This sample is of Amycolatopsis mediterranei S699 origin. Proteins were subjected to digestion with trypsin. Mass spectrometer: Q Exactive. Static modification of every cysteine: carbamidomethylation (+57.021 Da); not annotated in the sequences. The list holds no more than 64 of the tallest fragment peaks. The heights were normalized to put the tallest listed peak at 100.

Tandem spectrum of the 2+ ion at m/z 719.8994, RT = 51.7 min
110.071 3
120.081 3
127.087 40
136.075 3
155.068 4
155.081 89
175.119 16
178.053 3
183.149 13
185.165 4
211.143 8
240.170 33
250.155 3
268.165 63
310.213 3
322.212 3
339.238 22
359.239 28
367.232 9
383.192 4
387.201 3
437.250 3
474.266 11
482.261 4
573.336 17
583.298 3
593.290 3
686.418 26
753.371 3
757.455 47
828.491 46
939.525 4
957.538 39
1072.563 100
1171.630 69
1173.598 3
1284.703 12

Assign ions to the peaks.
175.119 [y1], 359.239 [y3], 474.266 [y4], 573.336 [y5], 686.418 [y6], 757.455 [y7], 828.491 [y8], 957.538 [y9], 1072.563 [y10], 1171.630 [y11], 1284.703 [y12], 155.081 [b2], 268.165 [b3], 367.232 [b4], 482.261 [b5], 753.371 [b8], 939.525 [y9-H2O], 250.155 [b3-H2O], 593.290 [b6-H2O], 127.087 [a2], 240.170 [a3], 339.238 [a4], 183.149 [int PI-CO], 211.143 [int PI], 310.213 [int PIV]

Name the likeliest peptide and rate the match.
GPIVDEAALVDALR, probability 0.99